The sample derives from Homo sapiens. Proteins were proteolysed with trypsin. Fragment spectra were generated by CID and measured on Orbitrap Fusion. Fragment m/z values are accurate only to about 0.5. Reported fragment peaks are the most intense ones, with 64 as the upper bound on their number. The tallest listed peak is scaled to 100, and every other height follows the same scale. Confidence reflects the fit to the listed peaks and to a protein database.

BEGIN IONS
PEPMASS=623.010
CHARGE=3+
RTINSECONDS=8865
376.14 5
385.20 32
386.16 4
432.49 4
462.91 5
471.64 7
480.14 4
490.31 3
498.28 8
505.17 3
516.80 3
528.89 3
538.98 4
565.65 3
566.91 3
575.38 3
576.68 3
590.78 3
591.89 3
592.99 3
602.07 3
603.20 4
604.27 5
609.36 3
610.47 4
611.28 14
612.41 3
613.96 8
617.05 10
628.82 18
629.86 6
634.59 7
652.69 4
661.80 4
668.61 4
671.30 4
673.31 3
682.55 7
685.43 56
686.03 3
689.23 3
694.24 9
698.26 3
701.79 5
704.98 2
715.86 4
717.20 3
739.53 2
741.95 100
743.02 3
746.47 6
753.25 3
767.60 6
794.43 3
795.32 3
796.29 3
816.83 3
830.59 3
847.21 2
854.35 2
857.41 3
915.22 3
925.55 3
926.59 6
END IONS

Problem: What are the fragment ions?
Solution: y(3) +PIR 385.20, y(4) +I 498.28, y(5) +L 611.28, b(3) +[TMT6plex]-FGA 505.17, b(4) +V 604.27, b(6) +YS 854.35, b(10)^2 628.82, b(11)^2 +L 685.43, b(12)^2 +I 741.95, p-H2O^3 617.05, y(3) M+1 386.16, y(5) M+1 612.41

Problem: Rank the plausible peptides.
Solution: [TMT6plex]-FGAVYSSDEALIPIR (secure, 99%)

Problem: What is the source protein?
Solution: Caspase-10 (CASP10, Q92851), residues 361 to 375.